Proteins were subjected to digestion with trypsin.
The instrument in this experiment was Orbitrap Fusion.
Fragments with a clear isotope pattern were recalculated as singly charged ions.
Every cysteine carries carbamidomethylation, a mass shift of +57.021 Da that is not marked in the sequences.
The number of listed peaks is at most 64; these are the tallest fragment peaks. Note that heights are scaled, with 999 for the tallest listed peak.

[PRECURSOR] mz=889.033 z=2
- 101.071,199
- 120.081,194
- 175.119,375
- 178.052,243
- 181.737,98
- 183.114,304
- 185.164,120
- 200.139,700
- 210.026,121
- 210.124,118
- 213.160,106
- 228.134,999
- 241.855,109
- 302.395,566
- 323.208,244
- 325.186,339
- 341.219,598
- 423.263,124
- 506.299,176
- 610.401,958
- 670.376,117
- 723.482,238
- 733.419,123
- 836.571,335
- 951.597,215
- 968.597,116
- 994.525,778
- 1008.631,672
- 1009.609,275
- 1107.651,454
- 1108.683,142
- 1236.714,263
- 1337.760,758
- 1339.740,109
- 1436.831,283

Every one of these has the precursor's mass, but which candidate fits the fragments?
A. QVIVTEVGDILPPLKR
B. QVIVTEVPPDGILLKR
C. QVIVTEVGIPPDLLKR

Pick A, QVIVTEVGDILPPLKR. Count of matched b and y ions: 12 for A, 8 for B and 9 for C.

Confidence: 99%
Marked peaks: 228.134 -> b2, 610.401 -> y5, 1337.760 -> y12, 200.139 -> a2, 1008.631 -> y9, 341.219 -> b3, 175.119 -> y1, 836.571 -> y7, 1436.831 -> y13, 1236.714 -> y11, 323.208 -> b3-H2O, 723.482 -> y6, 951.597 -> y8, 101.071 -> a1, 423.263 -> b4-NH3, 185.164 -> int(VI-CO), 210.124 -> b2-H2O, 670.376 -> b6, 213.160 -> int(VI)